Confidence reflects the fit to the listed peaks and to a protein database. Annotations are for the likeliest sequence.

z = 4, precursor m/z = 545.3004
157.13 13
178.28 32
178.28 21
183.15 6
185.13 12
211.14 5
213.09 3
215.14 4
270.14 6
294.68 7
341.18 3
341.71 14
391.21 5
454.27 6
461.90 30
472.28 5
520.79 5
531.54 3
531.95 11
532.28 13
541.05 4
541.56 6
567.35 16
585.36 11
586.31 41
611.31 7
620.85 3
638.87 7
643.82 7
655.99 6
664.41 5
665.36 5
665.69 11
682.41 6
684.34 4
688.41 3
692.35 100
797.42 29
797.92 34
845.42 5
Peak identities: 294.68 (y4^2), 586.31 (y9^2), 391.21 (y9^3), 643.82 (y10^2), 692.35 (y11^2), 461.90 (y11^3), 797.42 (y13^2), 531.95 (y13^3), 665.36 (y17^3), 185.13 (b2), 472.28 (b5), 585.36 (b6), 682.41 (b7), 454.27 (b5-18), 567.35 (b6-18), 664.41 (b7-18), 157.13 (a2), 541.05 (p-17^4), 183.15 (int(IP-28)), 211.14 (int(IP)), 213.09 (int(PD)), 532.28 (y13^3 isotope), 665.69 (y17^3 isotope), 797.92 (y13^2 isotope)
Best match: ALLSSIPIPDPELEDKRER - 90%
Modifications: none
Elemental formula: C95H160N26O32
Calculated mass: 2177.1692 Da
Share of listed intensity explained: 75%
Cleavages seen: 8 of 18
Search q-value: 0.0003
Precursor neutral mass: 2177.172 Da

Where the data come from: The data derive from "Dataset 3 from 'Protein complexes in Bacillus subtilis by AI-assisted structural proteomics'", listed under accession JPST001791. The analysed material came from Bacillus subtilis subsp. subtilis str. 168. Experimental condition: strain: 168; material: cells, soluble proteome; treatment: in-cell crosslinking with DSSO; extract: crosslinked peptides enriched by cation exchange and size exclusion chromatography. Protein cleavage by trypsin. What were the spectra measured on? Orbitrap Fusion Lumos.